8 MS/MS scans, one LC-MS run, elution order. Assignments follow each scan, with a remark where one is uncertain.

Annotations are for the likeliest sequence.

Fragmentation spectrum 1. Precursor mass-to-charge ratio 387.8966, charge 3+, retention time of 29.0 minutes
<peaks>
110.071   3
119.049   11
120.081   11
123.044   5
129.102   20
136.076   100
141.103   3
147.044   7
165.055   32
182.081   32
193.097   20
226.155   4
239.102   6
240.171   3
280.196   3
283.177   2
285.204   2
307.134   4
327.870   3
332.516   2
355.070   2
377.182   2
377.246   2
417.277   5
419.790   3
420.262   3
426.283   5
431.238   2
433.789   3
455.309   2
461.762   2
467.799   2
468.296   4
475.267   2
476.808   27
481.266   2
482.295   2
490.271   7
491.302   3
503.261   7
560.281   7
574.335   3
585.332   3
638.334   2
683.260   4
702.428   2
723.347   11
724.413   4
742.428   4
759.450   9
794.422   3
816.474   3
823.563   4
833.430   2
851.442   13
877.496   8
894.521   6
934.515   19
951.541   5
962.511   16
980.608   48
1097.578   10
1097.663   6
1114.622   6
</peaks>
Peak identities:
y1: 182.081
b2: 285.204
b7++: 426.283
b8: 980.608
b7-H2O++: 417.277
b8-NH3++: 482.295
imm Y: 136.076
Best candidate: RKILRPSEY (0.75); else none of these (0.25)
Further peaks fit a co-eluting peptide: KKYGPKGYGY (3+, m/z 387.54): y2 239.102, b3 420.262, b5 574.335, b6 702.428, b7 759.450

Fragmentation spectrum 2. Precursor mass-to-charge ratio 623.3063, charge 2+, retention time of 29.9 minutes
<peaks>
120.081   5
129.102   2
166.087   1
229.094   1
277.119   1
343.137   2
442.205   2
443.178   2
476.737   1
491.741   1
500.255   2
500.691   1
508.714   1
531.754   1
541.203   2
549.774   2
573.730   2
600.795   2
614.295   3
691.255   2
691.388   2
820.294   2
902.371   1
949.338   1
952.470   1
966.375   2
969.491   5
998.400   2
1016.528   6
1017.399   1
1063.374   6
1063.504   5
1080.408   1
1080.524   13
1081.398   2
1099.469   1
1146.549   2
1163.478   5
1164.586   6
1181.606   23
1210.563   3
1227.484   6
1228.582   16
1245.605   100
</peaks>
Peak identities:
y1: 166.087
b5: 691.388
b7: 952.470
b7++: 476.737
b8: 1080.524
y2-NH3: 277.119
b8-CH4SO: 1016.528
b8-NH3: 1063.504
parent-H2O++: 614.295
parent: 1245.605
imm F: 120.081
Best candidate: RKYKDM[Oxidation]NQF (0.90)
PTMs: oxidation on M6
Chemical formula: C54H84N16O16S
Explained intensity: 56%
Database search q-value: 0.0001
Organism: Homo sapiens
Residues the ladder does not order: R1-D5, M6-N7

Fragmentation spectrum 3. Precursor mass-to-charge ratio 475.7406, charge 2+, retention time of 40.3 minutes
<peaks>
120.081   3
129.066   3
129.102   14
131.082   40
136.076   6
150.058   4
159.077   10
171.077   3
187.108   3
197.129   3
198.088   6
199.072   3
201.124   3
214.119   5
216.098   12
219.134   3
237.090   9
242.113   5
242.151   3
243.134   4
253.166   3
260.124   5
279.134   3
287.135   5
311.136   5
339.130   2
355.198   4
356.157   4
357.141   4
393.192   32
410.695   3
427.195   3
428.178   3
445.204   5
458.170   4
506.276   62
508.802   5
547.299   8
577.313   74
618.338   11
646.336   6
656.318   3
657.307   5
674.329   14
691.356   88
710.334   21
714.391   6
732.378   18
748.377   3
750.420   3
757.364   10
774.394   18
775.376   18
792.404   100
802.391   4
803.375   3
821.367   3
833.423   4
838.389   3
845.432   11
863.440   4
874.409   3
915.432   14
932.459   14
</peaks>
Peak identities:
y1: 150.058
y2: 237.090
y3: 393.192
y4: 506.276
y5: 577.313
y6: 691.356
y7: 792.404
y8: 863.440
b2: 159.077
b3: 260.124
b5: 445.204
b7: 714.391
y6-NH3: 674.329
y7-H2O: 774.394
y7-NH3: 775.376
y8-H2O: 845.432
b3-H2O: 242.113
b4-H2O: 356.157
b4-NH3: 357.141
b5-H2O: 427.195
b5-NH3: 428.178
a2: 131.082
internal TN-H2O: 198.088
internal TN: 216.098
internal ATN: 287.135
Best candidate: SATNALRSM (0.99)
PTMs: none
Chemical formula: C37H67N13O14S
Explained intensity: 71%
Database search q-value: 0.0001
Organism: Homo sapiens
Residues the ladder does not order: none

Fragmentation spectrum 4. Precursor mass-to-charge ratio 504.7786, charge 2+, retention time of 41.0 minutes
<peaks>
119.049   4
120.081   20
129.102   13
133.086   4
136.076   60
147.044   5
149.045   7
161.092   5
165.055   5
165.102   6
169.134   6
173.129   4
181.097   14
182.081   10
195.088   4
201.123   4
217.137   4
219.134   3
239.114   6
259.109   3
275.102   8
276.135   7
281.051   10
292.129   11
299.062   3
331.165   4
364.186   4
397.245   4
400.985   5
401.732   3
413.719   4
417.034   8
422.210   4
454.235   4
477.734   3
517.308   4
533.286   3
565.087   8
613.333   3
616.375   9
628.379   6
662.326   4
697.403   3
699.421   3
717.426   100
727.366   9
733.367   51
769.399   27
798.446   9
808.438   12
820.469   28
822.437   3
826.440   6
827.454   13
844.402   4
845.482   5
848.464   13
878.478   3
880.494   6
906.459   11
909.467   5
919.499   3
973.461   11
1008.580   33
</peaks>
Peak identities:
y2: 161.092
y5: 517.308
y6: 616.375
y7: 717.426
y8: 845.482
b2: 292.129
b7: 848.464
b8: 919.499
y7-H2O: 699.421
b2-NH3: 275.102
a7: 820.469
imm Y: 136.076
Best candidate: YQTVRSIAA (0.99)
PTMs: none
Chemical formula: C44H73N13O14
Explained intensity: 38%
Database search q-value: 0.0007
Residues the ladder does not order: R5-I7

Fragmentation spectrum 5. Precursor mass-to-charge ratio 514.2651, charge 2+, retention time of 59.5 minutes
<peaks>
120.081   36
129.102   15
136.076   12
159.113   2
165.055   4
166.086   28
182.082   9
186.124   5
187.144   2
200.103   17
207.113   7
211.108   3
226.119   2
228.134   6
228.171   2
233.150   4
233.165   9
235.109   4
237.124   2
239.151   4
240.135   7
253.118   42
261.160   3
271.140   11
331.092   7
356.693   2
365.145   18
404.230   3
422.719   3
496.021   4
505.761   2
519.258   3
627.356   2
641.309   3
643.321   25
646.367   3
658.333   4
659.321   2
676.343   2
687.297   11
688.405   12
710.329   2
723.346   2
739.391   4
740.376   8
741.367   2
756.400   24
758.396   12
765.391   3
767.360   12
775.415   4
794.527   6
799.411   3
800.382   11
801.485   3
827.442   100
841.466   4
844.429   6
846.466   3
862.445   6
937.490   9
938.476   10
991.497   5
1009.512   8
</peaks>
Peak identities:
y1: 166.086
y2: 253.118
b3: 404.230
b6: 676.343
b7: 775.415
b8: 862.445
y2-H2O: 235.109
b2-H2O: 239.151
b2-NH3: 240.135
b6-H2O: 658.333
b6-NH3: 659.321
b8-H2O: 844.429
b8-H2O++: 422.719
imm F: 120.081
Best candidate: QKFQGSVSF (0.99)
PTMs: none
Chemical formula: C47H70N12O14
Explained intensity: 26%
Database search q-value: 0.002
Organism: Homo sapiens
Residues the ladder does not order: Q1-F3, Q4-S6
Further peaks fit a co-eluting peptide: AQAISRFAY (2+, m/z 513.77): y1 182.082, b2 200.103, b3 271.140, b6 627.356, y5 643.321, y6 756.400, y7 827.442

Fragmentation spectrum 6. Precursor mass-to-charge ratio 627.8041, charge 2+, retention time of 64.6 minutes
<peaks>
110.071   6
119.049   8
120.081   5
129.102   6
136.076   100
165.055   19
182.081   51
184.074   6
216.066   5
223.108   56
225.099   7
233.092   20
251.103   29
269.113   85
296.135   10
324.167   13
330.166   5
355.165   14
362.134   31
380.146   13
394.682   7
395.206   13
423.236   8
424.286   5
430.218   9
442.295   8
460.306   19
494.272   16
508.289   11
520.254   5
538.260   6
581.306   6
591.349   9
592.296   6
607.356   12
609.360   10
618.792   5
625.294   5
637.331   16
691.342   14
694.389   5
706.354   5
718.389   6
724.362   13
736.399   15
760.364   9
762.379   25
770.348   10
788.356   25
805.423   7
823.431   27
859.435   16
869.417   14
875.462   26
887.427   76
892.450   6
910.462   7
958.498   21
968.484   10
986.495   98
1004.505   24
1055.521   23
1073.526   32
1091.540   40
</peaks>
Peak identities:
y1: 182.081
y2: 269.113
y6: 691.342
y7: 762.379
y8: 875.462
y9: 1004.505
y10: 1091.540
b2: 251.103
b3: 380.146
b7: 788.356
b7++: 394.682
b8: 887.427
b9: 986.495
b10: 1073.526
b2-H2O: 233.092
b3-H2O: 362.134
b7-H2O: 770.348
b8-H2O: 869.417
b9-H2O: 968.484
b10-H2O: 1055.521
a2: 223.108
a7: 760.364
a8: 859.435
a9: 958.498
internal SH: 225.099
internal ASH: 296.135
internal SHV: 324.167
internal SEL: 330.166
internal ASHV: 395.206
internal SHVV: 423.236
imm H: 110.071
imm Y: 136.076
Best candidate: YSELASHVVSY (0.99)
PTMs: none
Chemical formula: C57H83N13O19
Explained intensity: 76%
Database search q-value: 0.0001
Organism: Homo sapiens
Residues the ladder does not order: S6-H7

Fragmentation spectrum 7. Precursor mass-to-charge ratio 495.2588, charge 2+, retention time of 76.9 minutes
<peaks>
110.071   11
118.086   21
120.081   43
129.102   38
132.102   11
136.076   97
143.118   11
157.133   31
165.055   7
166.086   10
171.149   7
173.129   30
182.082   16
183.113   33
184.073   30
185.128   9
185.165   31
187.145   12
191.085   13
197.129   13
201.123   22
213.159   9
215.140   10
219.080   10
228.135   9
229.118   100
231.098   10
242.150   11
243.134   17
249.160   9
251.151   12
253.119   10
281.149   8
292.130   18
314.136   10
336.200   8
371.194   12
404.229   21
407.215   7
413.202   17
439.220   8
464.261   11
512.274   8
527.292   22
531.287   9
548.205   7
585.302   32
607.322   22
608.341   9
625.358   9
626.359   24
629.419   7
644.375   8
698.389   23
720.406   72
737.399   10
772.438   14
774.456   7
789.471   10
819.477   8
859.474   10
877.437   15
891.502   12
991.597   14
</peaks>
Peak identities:
y1: 182.082
y2: 253.119
y5: 585.302
y6: 698.389
b3: 292.130
b7: 737.399
internal GFKA: 404.229
imm F: 120.081
imm Y: 136.076
Best candidate: AGYLGFKAY (0.98)
PTMs: none
Chemical formula: C49H68N10O12
Explained intensity: 23%
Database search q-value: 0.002
Organism: Homo sapiens
Residues the ladder does not order: A1-Y3, G5-K7

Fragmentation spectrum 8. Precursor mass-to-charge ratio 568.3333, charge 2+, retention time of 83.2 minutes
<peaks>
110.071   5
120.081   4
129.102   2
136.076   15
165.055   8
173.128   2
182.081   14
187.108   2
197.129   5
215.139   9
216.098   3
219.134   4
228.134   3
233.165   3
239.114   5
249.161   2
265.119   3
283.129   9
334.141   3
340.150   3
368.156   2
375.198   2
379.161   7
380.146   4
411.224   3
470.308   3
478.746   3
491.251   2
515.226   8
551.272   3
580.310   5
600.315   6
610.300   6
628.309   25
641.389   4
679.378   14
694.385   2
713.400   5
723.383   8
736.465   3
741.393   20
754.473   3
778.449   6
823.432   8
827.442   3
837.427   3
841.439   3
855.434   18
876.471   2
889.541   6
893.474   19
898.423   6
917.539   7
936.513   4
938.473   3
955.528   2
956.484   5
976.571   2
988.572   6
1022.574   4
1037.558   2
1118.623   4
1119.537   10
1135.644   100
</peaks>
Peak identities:
y2: 219.134
b5: 641.389
b6: 754.473
b7: 917.539
b6-H2O: 736.465
a7: 889.541
imm Y: 136.076
Best candidate: VRWAKLYSL (0.50); else LKPMGKVVTY (0.20); else none of these (0.30)
Further peaks fit a co-eluting peptide: HTEFLLNTY (2+, m/z 569.28): y1 182.081, b2 239.114, y2 283.129, b3 368.156, b4 515.226, b5 628.309, b6 741.393, b7 855.434, b8 956.484

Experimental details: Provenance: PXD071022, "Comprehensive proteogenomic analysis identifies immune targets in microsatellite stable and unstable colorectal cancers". Sampled organism(s): Homo sapiens. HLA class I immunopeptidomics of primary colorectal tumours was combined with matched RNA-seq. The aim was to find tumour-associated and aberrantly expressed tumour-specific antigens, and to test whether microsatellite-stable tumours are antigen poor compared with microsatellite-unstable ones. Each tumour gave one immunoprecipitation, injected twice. The sample: material: primary tumor tissue (colon); clinical group: colorectal adenocarcinoma; extract: HLA class I peptides (W6/32 immunoprecipitation). These peptides were analyzed without prior protease digestion. Mass spectrometer: Orbitrap Ascend.